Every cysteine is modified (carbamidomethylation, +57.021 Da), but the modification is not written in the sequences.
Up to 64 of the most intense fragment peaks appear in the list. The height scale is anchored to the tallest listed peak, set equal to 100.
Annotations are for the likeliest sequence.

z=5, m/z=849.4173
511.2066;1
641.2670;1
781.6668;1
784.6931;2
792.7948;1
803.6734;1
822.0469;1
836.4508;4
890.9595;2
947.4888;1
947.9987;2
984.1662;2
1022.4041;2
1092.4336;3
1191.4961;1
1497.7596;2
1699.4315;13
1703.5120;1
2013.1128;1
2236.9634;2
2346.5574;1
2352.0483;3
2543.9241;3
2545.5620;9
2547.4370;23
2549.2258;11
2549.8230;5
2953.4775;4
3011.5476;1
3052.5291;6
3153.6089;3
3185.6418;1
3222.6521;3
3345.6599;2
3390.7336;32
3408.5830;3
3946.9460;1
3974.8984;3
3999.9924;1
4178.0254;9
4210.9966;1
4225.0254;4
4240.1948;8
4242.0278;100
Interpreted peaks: b9++ (511.2066), y7+ (836.4508), y17++ (890.9595), y18++ (947.4888), y18++ M+1 (947.9987), b10+ (1092.4336), b11+ (1191.4961), b21+ (2236.9634), y28+ (2953.4775), y29+ (3052.5291), y31+ (3222.6521), y33+ (3390.7336), a38+ (3946.9460), b38+ (3974.8984)
Sequence: M[+15.9949]ADDKEM[+15.9949]PAAVVDGHDQVTGHIISTTIGGKNGEPKQTISY
Assignment confidence: 0.90
Mods: oxidation on M1 and oxidation on M7
Formula: C179H288N50O65S2
Theoretical neutral mass: 4242.0209 Da
Precursor mass error: +6.9 ppm
Bonds covered: 10 of 39

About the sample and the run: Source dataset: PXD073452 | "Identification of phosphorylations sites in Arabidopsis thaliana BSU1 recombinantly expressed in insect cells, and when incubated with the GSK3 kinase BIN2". The biological material was derived from Arabidopsis thaliana. Protein digestion was performed with chymotrypsin.